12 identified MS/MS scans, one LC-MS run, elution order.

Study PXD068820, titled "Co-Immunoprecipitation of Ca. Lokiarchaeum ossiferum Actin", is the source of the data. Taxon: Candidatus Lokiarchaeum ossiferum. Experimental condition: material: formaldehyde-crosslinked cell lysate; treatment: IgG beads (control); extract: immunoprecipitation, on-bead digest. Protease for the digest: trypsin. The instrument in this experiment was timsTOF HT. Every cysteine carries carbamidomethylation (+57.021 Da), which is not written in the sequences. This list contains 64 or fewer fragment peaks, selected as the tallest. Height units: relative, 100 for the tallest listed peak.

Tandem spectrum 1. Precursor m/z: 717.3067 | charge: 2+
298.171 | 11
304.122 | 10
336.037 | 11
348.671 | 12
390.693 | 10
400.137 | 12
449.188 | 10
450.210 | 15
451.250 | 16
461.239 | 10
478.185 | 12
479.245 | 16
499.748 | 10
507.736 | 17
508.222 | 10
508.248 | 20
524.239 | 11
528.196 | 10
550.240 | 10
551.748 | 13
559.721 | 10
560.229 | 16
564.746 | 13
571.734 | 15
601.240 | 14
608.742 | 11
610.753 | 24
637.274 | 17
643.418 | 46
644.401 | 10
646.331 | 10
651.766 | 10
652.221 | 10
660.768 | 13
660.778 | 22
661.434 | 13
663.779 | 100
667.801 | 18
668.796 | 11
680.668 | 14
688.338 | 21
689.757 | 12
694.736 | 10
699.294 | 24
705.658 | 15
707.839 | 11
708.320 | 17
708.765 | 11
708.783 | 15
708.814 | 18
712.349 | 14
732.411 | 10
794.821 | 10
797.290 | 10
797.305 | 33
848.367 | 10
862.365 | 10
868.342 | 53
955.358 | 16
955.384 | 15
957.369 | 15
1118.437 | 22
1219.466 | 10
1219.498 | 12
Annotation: 449.188 is y3 +CNR | 550.240 is y4 +T | 637.274 is y5 +S | 797.305 is y6 +C | 868.342 is y7 +A | 955.384 is y8 +S | 478.185 is y8++ | 1118.437 is y9 +Y | 559.721 is y9++ | 1219.498 is y10 +T | 660.768 is y11++ +T | 479.245 is b4 | 601.240 is y10-H2O++ | 651.766 is y11-H2O++ | 298.171 is b3-H2O | 461.239 is b4-H2O
Best candidate: ITTYSACSTCNR (confidence 99%)
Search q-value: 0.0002; Protein's organism: Candidatus Lokiarchaeum

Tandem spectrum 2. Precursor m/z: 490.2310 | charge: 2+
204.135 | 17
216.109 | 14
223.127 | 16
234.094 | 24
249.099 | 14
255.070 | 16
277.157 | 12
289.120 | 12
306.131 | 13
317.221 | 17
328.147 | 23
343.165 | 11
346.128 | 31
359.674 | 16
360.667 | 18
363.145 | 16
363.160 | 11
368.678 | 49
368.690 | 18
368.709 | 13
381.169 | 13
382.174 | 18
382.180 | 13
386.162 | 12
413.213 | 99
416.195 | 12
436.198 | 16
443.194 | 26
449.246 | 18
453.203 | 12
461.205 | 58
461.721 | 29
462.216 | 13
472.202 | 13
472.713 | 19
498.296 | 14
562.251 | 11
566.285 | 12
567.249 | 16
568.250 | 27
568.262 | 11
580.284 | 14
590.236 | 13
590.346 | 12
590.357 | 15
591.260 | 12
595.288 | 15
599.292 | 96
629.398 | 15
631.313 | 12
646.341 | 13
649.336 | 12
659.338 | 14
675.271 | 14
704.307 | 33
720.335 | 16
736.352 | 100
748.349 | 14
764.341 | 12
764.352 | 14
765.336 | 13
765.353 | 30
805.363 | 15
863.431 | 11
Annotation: 413.213 is y3 +HEK | 599.292 is y4 +W | 736.352 is y5 +H | 368.678 is y5++ | 461.721 is y6++ +W | 381.169 is b3 +GWH | 567.249 is b4 +W | 704.307 is b5 +H | 359.674 is y5-H2O++ | 453.203 is y6-NH3++ | 363.160 is b3-H2O | 216.109 is a2 | 461.205 is int. HWH
Best candidate: GWHWHEK (confidence 99%)
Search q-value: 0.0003; Protein's organism: Candidatus Lokiarchaeum

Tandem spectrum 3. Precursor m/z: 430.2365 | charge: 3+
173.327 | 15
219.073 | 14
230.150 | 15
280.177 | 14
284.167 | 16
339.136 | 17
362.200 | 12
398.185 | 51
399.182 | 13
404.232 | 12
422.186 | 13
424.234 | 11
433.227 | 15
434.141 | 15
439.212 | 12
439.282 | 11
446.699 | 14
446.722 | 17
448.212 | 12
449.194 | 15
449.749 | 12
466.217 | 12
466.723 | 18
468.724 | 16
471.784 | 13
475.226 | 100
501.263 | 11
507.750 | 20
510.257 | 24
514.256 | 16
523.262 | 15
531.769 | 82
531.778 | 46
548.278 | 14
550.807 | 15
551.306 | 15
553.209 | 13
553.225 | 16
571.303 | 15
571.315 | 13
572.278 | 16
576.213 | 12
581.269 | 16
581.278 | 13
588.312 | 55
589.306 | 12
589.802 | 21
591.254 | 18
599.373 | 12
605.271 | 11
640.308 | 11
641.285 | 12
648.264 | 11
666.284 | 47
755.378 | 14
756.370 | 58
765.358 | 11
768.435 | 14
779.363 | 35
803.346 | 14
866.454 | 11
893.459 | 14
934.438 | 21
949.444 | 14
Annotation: 284.167 is y2 +HK | 755.378 is y6 | 949.444 is y8 +GH | 475.226 is y8++ | 531.769 is y9++ +I | 588.312 is y10++ +L | 446.722 is b8++ | 466.217 is y8-H2O++ | 466.723 is y8-NH3++ | 523.262 is y9-NH3++ | 424.234 is p-H2O+++
Best candidate: ILIGHNEDLHK (confidence 99%)
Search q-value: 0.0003; Protein's organism: Candidatus Lokiarchaeum

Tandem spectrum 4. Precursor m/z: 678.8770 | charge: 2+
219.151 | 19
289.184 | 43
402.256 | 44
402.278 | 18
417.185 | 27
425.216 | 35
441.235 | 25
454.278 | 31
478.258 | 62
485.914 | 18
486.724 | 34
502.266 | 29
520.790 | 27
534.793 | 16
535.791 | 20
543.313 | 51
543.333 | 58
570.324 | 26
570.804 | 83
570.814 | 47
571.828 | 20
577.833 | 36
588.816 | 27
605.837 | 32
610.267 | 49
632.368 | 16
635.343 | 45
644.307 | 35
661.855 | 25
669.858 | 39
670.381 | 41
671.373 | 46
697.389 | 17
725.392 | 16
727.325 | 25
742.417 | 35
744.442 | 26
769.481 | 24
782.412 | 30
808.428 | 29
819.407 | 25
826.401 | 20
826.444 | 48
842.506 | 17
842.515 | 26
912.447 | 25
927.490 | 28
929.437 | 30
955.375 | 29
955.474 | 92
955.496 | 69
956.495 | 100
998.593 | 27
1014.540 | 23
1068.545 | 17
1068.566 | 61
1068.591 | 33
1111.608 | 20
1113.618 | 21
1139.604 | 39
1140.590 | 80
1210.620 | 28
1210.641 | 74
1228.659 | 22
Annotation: 289.184 is y3 +AAK | 402.278 is y4 +I | 632.368 is y6 +TE | 842.506 is y8 +PI | 998.593 is y9 +R | 543.313 is y10++ +S | 725.392 is b7 | 826.444 is b8 +T | 955.474 is b9 +E | 1068.566 is b10 +I | 534.793 is b10++ | 1139.604 is b11 +A | 1210.641 is b12 +A | 1068.591 is y10-NH3 | 808.428 is b8-H2O | 927.490 is a9 | 1111.608 is a11 | 441.235 is int. PITE | 454.278 is int. SRPI
Best candidate: AAESRPITEIAAK (confidence 99%)
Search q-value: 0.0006; Protein's organism: Candidatus Lokiarchaeum

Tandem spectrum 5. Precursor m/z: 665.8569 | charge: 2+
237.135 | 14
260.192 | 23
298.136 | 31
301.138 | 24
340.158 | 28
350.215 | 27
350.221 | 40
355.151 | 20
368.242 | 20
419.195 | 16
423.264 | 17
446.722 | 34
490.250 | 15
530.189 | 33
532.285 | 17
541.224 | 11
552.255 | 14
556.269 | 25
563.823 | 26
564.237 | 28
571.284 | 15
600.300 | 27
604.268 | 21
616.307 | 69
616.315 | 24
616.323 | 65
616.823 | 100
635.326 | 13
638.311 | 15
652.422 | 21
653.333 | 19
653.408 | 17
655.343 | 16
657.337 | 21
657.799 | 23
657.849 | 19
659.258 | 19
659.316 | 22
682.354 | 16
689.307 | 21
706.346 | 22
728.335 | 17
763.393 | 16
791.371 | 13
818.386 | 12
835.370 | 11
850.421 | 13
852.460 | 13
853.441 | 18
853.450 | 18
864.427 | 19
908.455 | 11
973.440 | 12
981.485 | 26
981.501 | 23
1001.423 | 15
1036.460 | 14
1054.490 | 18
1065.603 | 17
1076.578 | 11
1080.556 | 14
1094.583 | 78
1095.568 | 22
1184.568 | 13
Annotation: 423.264 is y3 +YLK | 852.460 is y7 | 981.485 is y8 +E | 1094.583 is y9 +L | 616.323 is y10++ +H | 237.135 is b2 +VH | 350.221 is b3 +L | 908.455 is b8 | 1076.578 is y9-H2O | 1054.490 is b9-NH3 | 657.337 is p-NH3++
Best candidate: VHLEQAETYLK (confidence 99%)
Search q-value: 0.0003; Protein's organism: Candidatus Lokiarchaeum

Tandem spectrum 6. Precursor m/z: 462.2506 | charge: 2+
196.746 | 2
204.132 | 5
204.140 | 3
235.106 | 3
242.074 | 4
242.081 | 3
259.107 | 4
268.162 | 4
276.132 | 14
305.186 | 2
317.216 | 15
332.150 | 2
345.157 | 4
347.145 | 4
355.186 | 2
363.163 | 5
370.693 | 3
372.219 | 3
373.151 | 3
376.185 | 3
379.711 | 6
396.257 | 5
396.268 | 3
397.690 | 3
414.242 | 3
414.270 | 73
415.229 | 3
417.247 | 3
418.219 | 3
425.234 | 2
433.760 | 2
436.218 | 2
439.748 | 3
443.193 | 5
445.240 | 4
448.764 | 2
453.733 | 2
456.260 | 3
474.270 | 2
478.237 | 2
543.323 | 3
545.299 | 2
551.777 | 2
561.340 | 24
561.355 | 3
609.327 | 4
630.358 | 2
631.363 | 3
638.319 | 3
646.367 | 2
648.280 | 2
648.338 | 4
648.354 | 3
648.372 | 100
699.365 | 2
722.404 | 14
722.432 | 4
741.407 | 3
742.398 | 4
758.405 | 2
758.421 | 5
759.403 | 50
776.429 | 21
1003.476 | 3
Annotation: 204.132 is y2 +GK | 317.216 is y3 +L | 414.270 is y4 +P | 561.340 is y5 +F | 648.372 is y6 +S | 776.429 is y7 +Q | 276.132 is b2 +FQ | 363.163 is b3 +S | 396.257 is y4-H2O | 630.358 is y6-H2O | 758.421 is y7-H2O | 759.403 is y7-NH3 | 379.711 is y7-H2O++ | 259.107 is b2-NH3 | 345.157 is b3-H2O | 453.733 is p-NH3++ | 235.106 is int. SF | 268.162 is int. PLG | 415.229 is int. FPLG | 445.240 is int. SFPL
Best candidate: FQSFPLGK (confidence 99%)
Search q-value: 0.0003; Protein's organism: Candidatus Lokiarchaeum

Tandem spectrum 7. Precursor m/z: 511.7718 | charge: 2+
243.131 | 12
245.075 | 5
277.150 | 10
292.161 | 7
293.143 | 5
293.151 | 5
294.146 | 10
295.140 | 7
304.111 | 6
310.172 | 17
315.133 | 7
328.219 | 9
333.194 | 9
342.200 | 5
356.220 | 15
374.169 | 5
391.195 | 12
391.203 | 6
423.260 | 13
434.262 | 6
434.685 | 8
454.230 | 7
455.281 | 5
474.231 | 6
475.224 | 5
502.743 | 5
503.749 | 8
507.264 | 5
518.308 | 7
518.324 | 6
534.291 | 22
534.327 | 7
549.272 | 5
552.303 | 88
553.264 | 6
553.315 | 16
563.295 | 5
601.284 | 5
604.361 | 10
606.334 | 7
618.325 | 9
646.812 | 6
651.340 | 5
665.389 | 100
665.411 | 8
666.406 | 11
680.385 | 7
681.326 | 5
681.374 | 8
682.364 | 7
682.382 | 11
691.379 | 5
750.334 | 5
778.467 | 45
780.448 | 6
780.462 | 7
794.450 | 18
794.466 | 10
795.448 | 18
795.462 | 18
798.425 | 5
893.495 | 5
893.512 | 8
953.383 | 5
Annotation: 310.172 is y2 +YK | 423.260 is y3 +I | 552.303 is y4 +E | 665.389 is y5 +L | 333.194 is y5++ | 778.467 is y6 +I | 893.495 is y7 +D | 245.075 is b2 +ED | 293.151 is y2-NH3 | 534.291 is y4-H2O | 243.131 is int. LE | 342.200 is int. DIL
Best candidate: EDILEIYK (confidence 99%)
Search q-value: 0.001; Protein's organism: Candidatus Lokiarchaeum

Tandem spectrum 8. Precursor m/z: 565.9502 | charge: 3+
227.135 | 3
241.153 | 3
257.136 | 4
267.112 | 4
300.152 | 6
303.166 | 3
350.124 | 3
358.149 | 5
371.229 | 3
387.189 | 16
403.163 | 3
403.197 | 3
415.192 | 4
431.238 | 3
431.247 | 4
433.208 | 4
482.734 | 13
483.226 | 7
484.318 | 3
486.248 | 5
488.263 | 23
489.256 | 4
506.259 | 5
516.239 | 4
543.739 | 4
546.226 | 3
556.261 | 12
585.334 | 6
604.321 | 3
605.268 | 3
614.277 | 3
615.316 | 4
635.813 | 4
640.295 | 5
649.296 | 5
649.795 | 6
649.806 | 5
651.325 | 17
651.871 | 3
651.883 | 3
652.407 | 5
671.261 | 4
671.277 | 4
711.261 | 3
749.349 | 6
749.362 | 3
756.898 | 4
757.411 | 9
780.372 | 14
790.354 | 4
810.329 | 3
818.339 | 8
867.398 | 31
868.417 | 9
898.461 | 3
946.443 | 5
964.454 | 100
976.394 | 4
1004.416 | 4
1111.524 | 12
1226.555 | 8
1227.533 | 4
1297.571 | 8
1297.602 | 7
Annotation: 431.238 is y3 +HFK | 488.263 is y4 +G | 651.325 is y5 +Y | 780.372 is y6 +E | 867.398 is y7 +S | 964.454 is y8 +P | 482.734 is y8++ | 1111.524 is y9 +F | 556.261 is y9++ | 1226.555 is y10 +D | 1297.571 is y11 +A | 649.296 is y11++ | 749.349 is y13++ +SI | 585.334 is b6 | 946.443 is y8-H2O | 605.268 is y10-NH3++ | 640.295 is y11-H2O++ | 898.461 is b9-H2O | 358.149 is int. YGH | 371.229 is int. VSIA | 387.189 is int. SIAD | 671.277 is int. PSEYGH | 649.795 is y11++ M+1
Best candidate: VVSIADFPSEYGHFK (confidence 99%)
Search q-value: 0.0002; Protein's organism: Candidatus Lokiarchaeum

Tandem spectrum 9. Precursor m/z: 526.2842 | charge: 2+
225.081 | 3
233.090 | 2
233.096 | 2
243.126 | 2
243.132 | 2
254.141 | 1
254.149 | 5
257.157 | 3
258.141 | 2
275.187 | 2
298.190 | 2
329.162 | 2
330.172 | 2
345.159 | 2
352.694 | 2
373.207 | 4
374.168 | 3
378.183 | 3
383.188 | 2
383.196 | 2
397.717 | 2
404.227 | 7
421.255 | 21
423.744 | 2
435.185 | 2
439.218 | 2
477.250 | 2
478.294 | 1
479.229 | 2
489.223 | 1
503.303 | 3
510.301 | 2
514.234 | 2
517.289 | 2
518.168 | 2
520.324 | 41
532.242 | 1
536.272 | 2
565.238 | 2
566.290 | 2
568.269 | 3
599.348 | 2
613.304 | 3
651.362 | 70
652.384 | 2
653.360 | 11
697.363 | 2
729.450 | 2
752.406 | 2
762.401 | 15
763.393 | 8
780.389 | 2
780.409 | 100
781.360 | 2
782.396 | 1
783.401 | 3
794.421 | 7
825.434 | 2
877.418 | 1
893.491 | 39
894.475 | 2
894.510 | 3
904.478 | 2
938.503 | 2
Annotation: 421.255 is y3 +FVR | 520.324 is y4 +V | 651.362 is y5 +M | 780.409 is y6 +E | 893.491 is y7 +L | 532.242 is b5 | 257.157 is y2-NH3 | 404.227 is y3-NH3 | 503.303 is y4-NH3 | 762.401 is y6-H2O | 254.149 is b3-H2O | 383.196 is b4-H2O | 514.234 is b5-H2O | 613.304 is b6-H2O | 243.132 is int. LE | 378.183 is int. MVF | 477.250 is int. MVFV
Best candidate: GTLEMVFVR (confidence 99%)
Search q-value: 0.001; Protein's organism: Candidatus Lokiarchaeum

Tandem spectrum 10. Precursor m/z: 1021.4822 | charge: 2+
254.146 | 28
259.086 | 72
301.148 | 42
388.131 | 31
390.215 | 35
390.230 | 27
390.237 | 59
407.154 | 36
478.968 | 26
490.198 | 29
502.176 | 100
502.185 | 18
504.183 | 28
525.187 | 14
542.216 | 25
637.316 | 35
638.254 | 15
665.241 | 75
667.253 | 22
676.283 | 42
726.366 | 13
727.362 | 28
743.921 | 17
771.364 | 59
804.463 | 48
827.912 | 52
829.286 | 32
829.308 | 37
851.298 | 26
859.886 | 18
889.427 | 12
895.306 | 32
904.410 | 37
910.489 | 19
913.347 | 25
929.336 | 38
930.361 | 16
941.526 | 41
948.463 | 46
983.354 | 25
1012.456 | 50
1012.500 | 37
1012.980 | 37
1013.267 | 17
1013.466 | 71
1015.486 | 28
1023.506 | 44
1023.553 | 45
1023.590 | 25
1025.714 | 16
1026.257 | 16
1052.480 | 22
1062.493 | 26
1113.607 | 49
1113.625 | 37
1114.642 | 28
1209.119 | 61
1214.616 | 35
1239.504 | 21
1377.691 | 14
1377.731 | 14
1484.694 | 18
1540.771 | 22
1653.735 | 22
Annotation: 390.237 is y4 | 804.463 is y8 | 941.526 is y9 +H | 1113.607 is y11 +AT | 1377.731 is y13 +YT | 1540.771 is y14 +Y | 827.912 is y15++ +N | 388.131 is b3 +(+42.01)-SEE | 502.176 is b4 +N | 665.241 is b5 +Y | 929.336 is b7 +YT | 676.283 is b11++ | 948.463 is y17-NH3++ | 983.354 is b8-NH3 | 904.410 is b16-NH3++ | 1012.456 is p-H2O++ | 1012.980 is p-NH3++ | 407.154 is int. ENY
Best candidate: (+42.01)-SEENYYTATHLMAVTAAK (confidence 90%)
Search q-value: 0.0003; Protein's organism: Candidatus Lokiarchaeum

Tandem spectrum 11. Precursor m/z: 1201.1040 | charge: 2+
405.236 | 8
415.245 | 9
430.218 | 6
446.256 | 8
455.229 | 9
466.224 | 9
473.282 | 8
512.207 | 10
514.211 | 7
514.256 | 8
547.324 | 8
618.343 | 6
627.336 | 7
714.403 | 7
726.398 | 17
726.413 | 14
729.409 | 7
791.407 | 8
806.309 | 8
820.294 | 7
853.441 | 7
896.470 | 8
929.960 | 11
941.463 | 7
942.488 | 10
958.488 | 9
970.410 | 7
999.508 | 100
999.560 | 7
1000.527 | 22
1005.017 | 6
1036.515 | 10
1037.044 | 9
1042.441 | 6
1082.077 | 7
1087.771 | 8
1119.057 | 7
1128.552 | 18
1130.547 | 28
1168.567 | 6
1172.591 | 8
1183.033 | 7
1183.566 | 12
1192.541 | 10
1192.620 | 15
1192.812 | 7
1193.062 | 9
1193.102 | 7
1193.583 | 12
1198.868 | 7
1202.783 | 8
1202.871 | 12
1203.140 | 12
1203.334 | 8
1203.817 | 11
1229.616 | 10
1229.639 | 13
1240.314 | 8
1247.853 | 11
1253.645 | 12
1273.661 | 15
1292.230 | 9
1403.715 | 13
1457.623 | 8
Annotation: 446.256 is y4 | 999.508 is y10 | 1130.547 is y11 +M | 1229.616 is y12 +V | 1036.515 is y20++ | 514.256 is b5 | 627.336 is b6 +L | 726.398 is b7 +V | 958.488 is b9 +TM | 1172.591 is b11 +DV | 1253.645 is b12-H2O
Best candidate: ELSPSLVTMDVVMPGDNGIEAVK (confidence 90%)
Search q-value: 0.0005; Protein's organism: Candidatus Lokiarchaeum

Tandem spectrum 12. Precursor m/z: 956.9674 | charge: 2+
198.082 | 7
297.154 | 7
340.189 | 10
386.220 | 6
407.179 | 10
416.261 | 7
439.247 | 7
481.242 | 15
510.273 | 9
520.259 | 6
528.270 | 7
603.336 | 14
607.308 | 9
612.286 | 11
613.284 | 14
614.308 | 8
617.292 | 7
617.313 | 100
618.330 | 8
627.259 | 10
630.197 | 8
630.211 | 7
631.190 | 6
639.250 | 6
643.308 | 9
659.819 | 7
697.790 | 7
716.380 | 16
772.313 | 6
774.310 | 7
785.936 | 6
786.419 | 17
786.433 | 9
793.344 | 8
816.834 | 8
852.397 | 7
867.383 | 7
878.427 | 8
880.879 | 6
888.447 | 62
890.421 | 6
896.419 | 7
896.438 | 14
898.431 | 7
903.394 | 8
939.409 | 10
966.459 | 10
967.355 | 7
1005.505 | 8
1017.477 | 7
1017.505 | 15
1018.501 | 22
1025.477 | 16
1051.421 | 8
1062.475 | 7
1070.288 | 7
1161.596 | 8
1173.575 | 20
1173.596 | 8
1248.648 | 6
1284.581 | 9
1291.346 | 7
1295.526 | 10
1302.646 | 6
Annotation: 603.336 is y5 | 888.447 is y8 +PGM | 1017.505 is y9 +E | 1173.575 is y11 +GV | 481.242 is b4 | 612.286 is b5 +M | 896.438 is b8 +QGV | 1025.477 is b9 +E | 878.427 is b8-H2O | 520.259 is int. LFMQ
Best candidate: GYLFMQGVEPGMDDLLK (confidence 90%)
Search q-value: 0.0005; Protein's organism: Candidatus Lokiarchaeum